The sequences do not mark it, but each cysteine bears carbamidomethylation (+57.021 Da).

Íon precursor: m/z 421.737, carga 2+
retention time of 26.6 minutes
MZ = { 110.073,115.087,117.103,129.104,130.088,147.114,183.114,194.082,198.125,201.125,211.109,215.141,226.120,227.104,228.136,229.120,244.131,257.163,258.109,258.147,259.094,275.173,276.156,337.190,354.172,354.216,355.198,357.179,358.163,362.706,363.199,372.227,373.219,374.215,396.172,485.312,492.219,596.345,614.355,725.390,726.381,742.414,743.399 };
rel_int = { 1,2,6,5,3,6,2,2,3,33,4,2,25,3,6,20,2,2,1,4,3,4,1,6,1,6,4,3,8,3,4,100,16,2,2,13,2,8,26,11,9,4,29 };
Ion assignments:
  147.114 y1+ +K
  275.173 y2+ +Q
  372.227 y3+ +P
  485.312 y4+ +I
  614.355 y5+ +E
  743.399 y6+ +Q[Deamidated]
  229.120 b2+ +VQ[Deamidated]
  358.163 b3+ +E
  129.104 y1-H2O+
  130.088 y1-NH3+
  257.163 y2-H2O+
  258.147 y2-NH3+
  354.216 y3-H2O+
  355.198 y3-NH3+
  596.345 y5-H2O+
  725.390 y6-H2O+
  363.199 y6-H2O++
  211.109 b2-H2O+
  201.125 a2+
  198.125 internal PQ-CO
  226.120 internal PQ
  259.094 internal Q[Deamidated]E
Candidates:
1. VQ[Deamidated]EIPQK (confident, 99%)
Explained intensity: 81%
Measured neutral mass: 841.459 Da
Stretches of unproven order: none

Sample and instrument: The sample was sourced from Homo sapiens. The digesting enzyme was trypsin. The fragments were produced by HCD.